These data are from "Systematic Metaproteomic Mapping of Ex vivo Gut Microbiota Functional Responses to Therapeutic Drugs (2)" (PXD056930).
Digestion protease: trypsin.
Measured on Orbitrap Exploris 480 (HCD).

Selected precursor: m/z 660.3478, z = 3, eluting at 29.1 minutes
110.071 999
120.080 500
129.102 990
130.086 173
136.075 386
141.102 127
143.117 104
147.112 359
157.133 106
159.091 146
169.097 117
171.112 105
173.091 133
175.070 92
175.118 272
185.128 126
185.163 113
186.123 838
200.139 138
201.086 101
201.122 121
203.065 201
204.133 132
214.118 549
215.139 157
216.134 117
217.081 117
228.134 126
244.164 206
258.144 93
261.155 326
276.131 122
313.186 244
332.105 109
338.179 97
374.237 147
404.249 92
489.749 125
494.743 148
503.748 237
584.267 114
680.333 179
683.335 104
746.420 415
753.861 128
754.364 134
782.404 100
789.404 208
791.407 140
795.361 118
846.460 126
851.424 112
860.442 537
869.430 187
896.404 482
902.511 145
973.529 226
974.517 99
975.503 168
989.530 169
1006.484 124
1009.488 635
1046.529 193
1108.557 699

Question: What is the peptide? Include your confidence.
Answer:
1. (pyro)-QATKGDVVSHIASDNVLGGK [0.99]

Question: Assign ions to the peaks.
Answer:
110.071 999 immonium H
120.080 500 none
129.102 990 y(1)-H2O
130.086 173 y(1)-NH3
136.075 386 none
141.102 127 none
143.117 104 none
147.112 359 y(1)
157.133 106 none
159.091 146 none
169.097 117 none
171.112 105 none
173.091 133 none
175.070 92 none
175.118 272 none
185.128 126 none
185.163 113 none
186.123 838 y(2)-H2O
200.139 138 none
201.086 101 none
201.122 121 none
203.065 201 none
204.133 132 y(2)
214.118 549 none
215.139 157 none
216.134 117 none
217.081 117 none
228.134 126 internal LGG
244.164 206 none
258.144 93 none
261.155 326 y(3)
276.131 122 none
313.186 244 none
332.105 109 none
338.179 97 internal SHI
374.237 147 y(4)
404.249 92 none
489.749 125 none
494.743 148 b(10)-H2O++
503.748 237 b(10)++
584.267 114 b(6)
680.333 179 none
683.335 104 b(7)
746.420 415 none
753.861 128 b(15)++
754.364 134 b(15)++ isotope
782.404 100 b(8)
789.404 208 y(8)
791.407 140 none
795.361 118 none
846.460 126 none
851.424 112 b(9)-H2O
860.442 537 y(9)
869.430 187 b(9)
896.404 482 none
902.511 145 none
973.529 226 y(10)
974.517 99 none
975.503 168 none
989.530 169 none
1006.484 124 b(10)
1009.488 635 none
1046.529 193 none
1108.557 699 none